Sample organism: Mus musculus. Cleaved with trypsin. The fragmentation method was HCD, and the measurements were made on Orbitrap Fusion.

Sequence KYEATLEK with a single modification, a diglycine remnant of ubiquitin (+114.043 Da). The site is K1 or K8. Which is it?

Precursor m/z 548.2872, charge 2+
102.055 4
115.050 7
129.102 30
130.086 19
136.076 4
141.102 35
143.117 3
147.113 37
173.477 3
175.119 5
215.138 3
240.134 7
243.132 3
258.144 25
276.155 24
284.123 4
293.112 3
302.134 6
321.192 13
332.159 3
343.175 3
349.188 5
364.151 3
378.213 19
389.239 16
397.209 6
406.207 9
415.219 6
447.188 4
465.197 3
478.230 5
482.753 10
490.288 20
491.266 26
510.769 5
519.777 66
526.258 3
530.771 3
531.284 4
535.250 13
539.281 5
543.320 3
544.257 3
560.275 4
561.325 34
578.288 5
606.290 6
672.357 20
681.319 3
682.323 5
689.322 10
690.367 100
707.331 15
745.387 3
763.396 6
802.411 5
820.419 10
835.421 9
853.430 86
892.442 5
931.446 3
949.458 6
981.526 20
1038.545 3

With the modification at K1, the peptide reads K(gg)YEATLEK. Looking at y1 at 147.113, y6 at 690.367 and y7 at 853.430, the match is with K1, not with K8.

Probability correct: 0.99
Assigned peaks:
y6 690.367
y7 853.430
y1 147.113
y5 561.325
y1-H2O 129.102
y2-H2O 258.144
y2 276.155
y4 490.288
y6-H2O 672.357
a2 378.213
y1-NH3 130.086
y3 389.239
b5 707.331
b3 535.250
b5-H2O 689.322
b6 820.419
b2 406.207
y7-H2O 835.421
b4 606.290
EAT internal 302.134
EATL internal 415.219
b7 949.458
b6-H2O 802.411
parent-H2O++ 539.281
immonium Y 136.076
immonium E 102.055
EAT-H2O internal 284.123
LE internal 243.132
TL internal 215.138
YE internal 293.112
YEA internal 364.151
YEAT internal 465.197
b7-H2O 931.446